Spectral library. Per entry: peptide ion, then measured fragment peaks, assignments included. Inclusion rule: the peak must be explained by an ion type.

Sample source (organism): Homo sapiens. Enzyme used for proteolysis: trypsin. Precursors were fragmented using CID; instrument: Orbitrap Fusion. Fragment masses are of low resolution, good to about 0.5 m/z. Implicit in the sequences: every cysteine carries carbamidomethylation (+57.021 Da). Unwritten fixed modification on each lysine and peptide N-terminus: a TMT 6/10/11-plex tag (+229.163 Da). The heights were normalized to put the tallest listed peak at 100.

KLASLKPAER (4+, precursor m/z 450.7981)
175.12 Th, 10 (y1)
415.38 Th, 11 (y5 2+)
429.61 Th, 22 (b4 2+)
443.79 Th, 46 (b6 3+)
472.22 Th, 6 (y4)
486.47 Th, 4 (b5 2+)
499.87 Th, 22 (b8 3+)
542.84 Th, 100 (b9 3+)
551.08 Th, 9 (y8 2+)
Reliability: 0.99

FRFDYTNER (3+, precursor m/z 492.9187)
175.11 Th, 6 (y1)
398.39 Th, 100 (b4 2+)
418.30 Th, 5 (y3)
479.82 Th, 3 (b5 2+)
487.08 Th, 11 (parent-H2O 3+)
516.36 Th, 5 (b2-NH3)
519.49 Th, 10 (y4)
530.44 Th, 5 (b6 2+)
587.50 Th, 15 (b7 2+)
652.14 Th, 44 (b8 2+)
662.41 Th, 3 (b3-H2O)
663.39 Th, 2 (b3-H2O isotope)
682.28 Th, 37 (y5)
683.31 Th, 8 (y5 isotope)
Reliability: 0.99

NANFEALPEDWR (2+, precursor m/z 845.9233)
361.19 Th, 79 (y2)
529.31 Th, 8 (b3)
665.20 Th, 9 (y11-H2O 2+)
676.36 Th, 8 (b4)
702.27 Th, 22 (y5)
703.15 Th, 11 (y5 isotope)
798.24 Th, 9 (y6-NH3)
805.29 Th, 33 (b5)
806.31 Th, 14 (b5 isotope)
837.06 Th, 41 (parent-H2O 2+)
876.42 Th, 30 (b6)
886.25 Th, 15 (y7)
972.28 Th, 7 (b7-NH3)
989.43 Th, 68 (b7)
1015.25 Th, 7 (y8)
1215.37 Th, 9 (b9)
1330.44 Th, 100 (b10)
1331.55 Th, 26 (b10 isotope)
1347.48 Th, 9 (y11)
Reliability: 0.99

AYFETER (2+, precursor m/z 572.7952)
175.27 Th, 15 (y1)
301.21 Th, 17 (b1)
405.24 Th, 50 (y3)
464.28 Th, 21 (b2)
563.94 Th, 100 (parent-H2O 2+)
611.33 Th, 25 (b3)
681.24 Th, 12 (y5)
740.31 Th, 82 (b4)
823.37 Th, 10 (b5-H2O)
844.49 Th, 29 (y6)
970.45 Th, 78 (b6)
Reliability: 0.99

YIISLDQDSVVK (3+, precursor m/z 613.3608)
376.28 Th, 20 (y1)
377.28 Th, 5 (y1 isotope)
475.29 Th, 52 (y2)
476.27 Th, 16 (y2 isotope)
557.27 Th, 23 (y3-NH3)
574.41 Th, 3 (y3)
619.27 Th, 4 (b3)
623.94 Th, 10 (b9-H2O 2+)
633.13 Th, 16 (b9 2+)
661.37 Th, 3 (y4)
673.69 Th, 100 (b10-H2O 2+)
682.73 Th, 42 (b10 2+)
732.34 Th, 31 (b11 2+)
Reliability: 0.99